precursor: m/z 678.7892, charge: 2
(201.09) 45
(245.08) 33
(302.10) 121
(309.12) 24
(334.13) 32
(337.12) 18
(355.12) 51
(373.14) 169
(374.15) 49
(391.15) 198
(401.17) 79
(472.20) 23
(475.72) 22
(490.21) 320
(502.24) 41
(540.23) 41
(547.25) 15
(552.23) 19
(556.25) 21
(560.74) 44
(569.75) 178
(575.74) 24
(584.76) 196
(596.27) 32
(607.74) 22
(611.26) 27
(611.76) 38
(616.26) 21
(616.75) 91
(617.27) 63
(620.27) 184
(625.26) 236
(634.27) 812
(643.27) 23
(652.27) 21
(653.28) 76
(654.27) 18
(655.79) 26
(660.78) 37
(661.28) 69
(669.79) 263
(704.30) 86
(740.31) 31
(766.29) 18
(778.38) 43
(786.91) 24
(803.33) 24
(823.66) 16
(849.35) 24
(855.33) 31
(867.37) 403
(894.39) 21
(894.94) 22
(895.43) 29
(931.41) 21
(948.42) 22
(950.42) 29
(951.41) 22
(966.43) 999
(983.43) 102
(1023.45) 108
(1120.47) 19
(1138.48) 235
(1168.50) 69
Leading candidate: GMGQKDSYVGDEA, 99%
Formula: C55H85N15O23S; Theoretical neutral mass: 1355.5663 Da; Backbone bonds with an ion: 11 of 12; Observed mass: 1355.564 Da; Stretches of unproven order: G1-M2
Explained peaks:
ion	m/z
y2-H2O	201.09
internal DE	245.08
internal GDE	302.10
y3	334.13
y4-H2O	373.14
b4	374.15
y4	391.15
internal VGDE	401.17
y5-H2O	472.20
y5	490.21
b5	502.24
y10++	556.25
b11-H2O++	560.74
b11++	569.75
y11++	584.76
b6	617.27
b12-H2O++	625.26
b12++	634.27
y6	653.28
p-H2O++	669.79
b7	704.30
y7	740.31
b8-H2O	849.35
y8	855.33
b8	867.37
b9-H2O	948.42
b9	966.43
y9	983.43
b10	1023.45
b11-H2O	1120.47
b11	1138.48
y11	1168.50

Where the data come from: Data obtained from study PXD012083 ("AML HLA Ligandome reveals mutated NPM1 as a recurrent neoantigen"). The sample material stems from Homo sapiens. Sample details: material: peripheral blood mononuclear cells; clinical group: acute myeloid leukemia; extract: HLA-bound peptides (immunoprecipitation). Take into account that no protease digestion was applied to these peptides. Fragmentation was carried out by CID.